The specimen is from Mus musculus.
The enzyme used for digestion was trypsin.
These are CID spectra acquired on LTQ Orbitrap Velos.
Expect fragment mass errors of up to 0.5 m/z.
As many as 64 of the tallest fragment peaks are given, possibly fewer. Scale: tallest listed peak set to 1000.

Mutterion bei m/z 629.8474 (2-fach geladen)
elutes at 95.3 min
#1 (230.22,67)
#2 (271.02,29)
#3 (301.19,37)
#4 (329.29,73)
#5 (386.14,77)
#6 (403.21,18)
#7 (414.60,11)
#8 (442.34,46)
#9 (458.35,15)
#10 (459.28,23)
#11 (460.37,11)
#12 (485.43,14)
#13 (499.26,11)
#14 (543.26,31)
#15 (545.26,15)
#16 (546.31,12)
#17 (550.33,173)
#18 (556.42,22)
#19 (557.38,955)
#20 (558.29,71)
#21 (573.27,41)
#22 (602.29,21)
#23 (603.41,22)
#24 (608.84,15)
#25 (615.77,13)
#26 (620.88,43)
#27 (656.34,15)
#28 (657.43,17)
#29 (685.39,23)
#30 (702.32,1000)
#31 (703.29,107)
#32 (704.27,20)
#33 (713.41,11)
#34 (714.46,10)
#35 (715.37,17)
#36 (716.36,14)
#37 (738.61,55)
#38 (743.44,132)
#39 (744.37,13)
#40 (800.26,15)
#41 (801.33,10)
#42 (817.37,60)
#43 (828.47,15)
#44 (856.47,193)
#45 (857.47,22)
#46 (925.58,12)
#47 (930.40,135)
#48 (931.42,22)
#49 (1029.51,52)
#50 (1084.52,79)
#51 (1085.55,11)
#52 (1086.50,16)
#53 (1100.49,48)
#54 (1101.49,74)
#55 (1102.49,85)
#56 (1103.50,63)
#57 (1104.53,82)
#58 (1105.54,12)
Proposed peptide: [+229.1629]-VLDWIC[+125.0477]R
Probability correct: 99%
Mods: a TMT 6/10/11-plex tag on the N-terminus and N-ethylmaleimide on C6
Theoretical neutral mass: 1257.6743 Da
Intensity explained: 72%
Bond coverage: 6 of 6
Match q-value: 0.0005
Protein's organism: Mus musculus
Stretches of unproven order: none
Fragment matches: [(301.19, "a1+"), (329.29, "b1+"), (386.14, "y2-NH3+"), (403.21, "y2+"), (442.34, "b2+"), (557.38, "b3+"), (558.29, "b3+ M+1"), (620.88, "p-H2O++"), (685.39, "y4-NH3+"), (702.32, "y4+"), (703.29, "y4+ M+1"), (743.44, "b4+"), (744.37, "b4+ M+1"), (817.37, "y5+"), (856.47, "b5+"), (857.47, "b5+ M+1"), (930.40, "y6+"), (931.42, "y6+ M+1"), (1084.52, "b6+"), (1085.55, "b6+ M+1")]